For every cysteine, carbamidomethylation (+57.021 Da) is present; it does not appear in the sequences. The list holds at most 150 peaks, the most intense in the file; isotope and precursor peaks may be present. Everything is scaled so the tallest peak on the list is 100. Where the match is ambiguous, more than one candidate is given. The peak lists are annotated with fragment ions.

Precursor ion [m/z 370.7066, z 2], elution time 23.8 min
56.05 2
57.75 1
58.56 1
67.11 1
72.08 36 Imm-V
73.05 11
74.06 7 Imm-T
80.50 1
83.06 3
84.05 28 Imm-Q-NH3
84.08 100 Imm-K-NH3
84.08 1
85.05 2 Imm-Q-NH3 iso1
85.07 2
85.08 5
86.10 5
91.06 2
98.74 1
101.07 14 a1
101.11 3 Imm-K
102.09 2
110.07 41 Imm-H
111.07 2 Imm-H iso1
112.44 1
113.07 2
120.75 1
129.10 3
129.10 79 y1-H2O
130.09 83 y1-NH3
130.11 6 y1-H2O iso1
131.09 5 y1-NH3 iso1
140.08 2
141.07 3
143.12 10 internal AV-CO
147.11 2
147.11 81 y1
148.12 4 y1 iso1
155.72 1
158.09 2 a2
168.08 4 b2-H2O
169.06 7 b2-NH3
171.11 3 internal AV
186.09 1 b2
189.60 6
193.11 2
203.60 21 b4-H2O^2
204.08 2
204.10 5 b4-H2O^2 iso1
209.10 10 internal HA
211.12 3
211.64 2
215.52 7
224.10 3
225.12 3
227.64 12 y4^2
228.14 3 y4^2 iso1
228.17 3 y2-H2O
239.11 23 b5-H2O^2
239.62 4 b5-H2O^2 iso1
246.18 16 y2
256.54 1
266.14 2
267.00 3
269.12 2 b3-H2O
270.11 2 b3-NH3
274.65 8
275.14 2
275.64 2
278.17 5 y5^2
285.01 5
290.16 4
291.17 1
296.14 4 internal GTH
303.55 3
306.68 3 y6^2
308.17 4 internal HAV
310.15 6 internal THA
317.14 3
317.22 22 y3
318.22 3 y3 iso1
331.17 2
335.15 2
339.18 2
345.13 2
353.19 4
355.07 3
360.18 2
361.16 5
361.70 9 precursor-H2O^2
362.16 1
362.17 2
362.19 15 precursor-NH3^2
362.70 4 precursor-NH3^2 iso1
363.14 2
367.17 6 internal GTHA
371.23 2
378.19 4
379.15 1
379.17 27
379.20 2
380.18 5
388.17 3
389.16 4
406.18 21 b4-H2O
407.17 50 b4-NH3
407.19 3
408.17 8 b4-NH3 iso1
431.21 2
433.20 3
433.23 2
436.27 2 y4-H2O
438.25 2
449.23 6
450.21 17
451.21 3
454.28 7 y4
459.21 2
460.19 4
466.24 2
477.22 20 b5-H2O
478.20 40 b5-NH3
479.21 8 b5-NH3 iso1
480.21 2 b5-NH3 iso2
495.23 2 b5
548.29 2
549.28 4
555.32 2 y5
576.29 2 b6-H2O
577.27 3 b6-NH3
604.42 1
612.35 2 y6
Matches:
- QGTHAVK	0.99
Intensity explained: 78% | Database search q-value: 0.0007 | Taxon: Staphylococcus aureus | Residues whose order the peaks leave open: none

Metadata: Sample organism: Staphylococcus aureus. Cells were lysed with lysostaphin and deoxycholate, reduced with TCEP, alkylated with chloroacetamide, precipitated with chloroform-methanol, digested with trypsin and desalted on C18. Analysis was by nanoLC reversed-phase C18 on a Q Exactive HF-X with nano-ESI. Sample conditions: strain: SA191REV (sequence type 239); material: cells; medium: LB. Proteolysis was carried out with trypsin.